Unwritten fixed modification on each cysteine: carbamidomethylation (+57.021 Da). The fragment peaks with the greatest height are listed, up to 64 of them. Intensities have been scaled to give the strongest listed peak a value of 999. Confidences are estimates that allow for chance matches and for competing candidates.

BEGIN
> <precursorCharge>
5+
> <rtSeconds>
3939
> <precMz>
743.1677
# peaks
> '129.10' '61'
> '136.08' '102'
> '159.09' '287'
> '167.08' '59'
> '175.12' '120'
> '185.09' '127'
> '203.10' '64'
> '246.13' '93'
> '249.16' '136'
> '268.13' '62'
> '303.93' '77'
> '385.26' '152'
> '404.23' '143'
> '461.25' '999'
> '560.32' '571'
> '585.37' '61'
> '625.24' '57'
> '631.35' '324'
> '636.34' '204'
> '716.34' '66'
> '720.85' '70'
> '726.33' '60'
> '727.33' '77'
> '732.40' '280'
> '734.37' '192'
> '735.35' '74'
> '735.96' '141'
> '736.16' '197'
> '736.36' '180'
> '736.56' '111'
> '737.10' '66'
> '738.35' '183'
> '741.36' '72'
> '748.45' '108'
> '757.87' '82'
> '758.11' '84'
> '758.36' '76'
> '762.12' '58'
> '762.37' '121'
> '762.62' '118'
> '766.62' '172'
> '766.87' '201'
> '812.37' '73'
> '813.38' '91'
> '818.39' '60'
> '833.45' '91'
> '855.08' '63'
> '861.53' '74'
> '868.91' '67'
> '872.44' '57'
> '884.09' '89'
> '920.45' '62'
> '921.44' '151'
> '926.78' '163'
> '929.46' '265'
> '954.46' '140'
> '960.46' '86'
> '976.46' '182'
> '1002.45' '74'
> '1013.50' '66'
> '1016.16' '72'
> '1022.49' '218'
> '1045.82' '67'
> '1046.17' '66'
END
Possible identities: {"RKTPWAAVNHSSASYSNWPGHLDSQTTTAVGSAAR": 0.90}
Modifications: none
Elemental formula: C160H243N51O52
Theoretical neutral mass: 3710.7938 Da
Precursor error: +2.2 ppm
Cleavages seen: 13 of 34
Protein: Synemin (Synm, Q70IV5)
Protein positions: 361-395
Organism: Mus musculus
Neutral mass: 3710.802 Da
Peak annotations: 461.25 y(5), 560.32 y(6), 631.35 y(7), 159.09 immonium W, 732.40 y(8), 929.46 b(17)^2, 1022.49 b(18)^2, 926.78 b(25)^3, 404.23 y(4), 185.09 int(TT-H2O), 175.12 y(1), 136.08 immonium Y, 833.45 y(9), 884.09 b(24)^3, 960.46 b(26)^3, 1013.50 b(18)-H2O^2, 203.10 int(TT), 855.08 b(23)^3, 920.45 b(17)-H2O^2, 872.44 b(16)^2

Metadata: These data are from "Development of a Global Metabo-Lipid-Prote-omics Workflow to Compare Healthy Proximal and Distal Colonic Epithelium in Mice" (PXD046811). Organism of origin: Mus musculus. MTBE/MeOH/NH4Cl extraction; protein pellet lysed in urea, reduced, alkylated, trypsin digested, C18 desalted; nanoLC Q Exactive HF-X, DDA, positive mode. Recorded for this sample: genotype: wild type; health: healthy. Digestion: trypsin. Mass spectrometer: Q Exactive HF-X. Fragmentation method: HCD.